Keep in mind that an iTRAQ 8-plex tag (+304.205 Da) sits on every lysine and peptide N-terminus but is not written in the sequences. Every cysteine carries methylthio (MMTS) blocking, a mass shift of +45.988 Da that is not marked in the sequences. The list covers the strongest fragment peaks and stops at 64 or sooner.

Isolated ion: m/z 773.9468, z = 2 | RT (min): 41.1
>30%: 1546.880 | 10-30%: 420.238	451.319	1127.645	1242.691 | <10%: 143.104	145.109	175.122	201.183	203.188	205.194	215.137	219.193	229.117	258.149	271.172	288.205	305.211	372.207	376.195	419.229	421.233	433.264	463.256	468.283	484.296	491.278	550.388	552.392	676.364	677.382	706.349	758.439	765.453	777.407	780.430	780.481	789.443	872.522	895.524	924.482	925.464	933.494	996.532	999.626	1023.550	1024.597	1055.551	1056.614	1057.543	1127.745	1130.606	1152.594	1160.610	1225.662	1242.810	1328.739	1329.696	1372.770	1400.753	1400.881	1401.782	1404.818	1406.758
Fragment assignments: y1 (175.122) | y2-NH3 (271.172) | y2 (288.205) | intact tag (305.211) | b1 (420.238) | y4-NH3 (484.296) | b2 (491.278) | b4 (676.364) | y7 (758.439) | b5 (789.443) | b7 (933.494) | y10 (1056.614) | y11 (1127.645) | b9 (1160.610) | b11 (1372.770) | p (1546.880)
Top candidate: DAGQISGLNVLR (prob. 0.99)
Calculated monoisotopic mass: 1545.8782 Da; Mass error: +0.6 ppm; Intensity explained: 55%; Source protein: Stress-70 protein, mitochondrial (HSPA9, P38646); Location: 207-218; Precursor neutral mass: 1545.879 Da; Residues whose order the peaks leave open: G3-Q4, S6-G7, L8-N9

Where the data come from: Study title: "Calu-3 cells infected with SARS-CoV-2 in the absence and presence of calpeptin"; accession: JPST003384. Derived from Homo sapiens. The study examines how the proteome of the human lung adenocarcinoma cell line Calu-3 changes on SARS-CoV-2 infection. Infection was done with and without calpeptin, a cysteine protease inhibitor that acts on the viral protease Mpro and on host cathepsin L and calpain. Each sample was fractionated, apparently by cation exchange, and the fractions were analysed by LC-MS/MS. Sample conditions: strain: Calu-3; material: cells. Enzyme used for proteolysis: trypsin. Measurements were performed with TripleTOF 5600 as the instrument.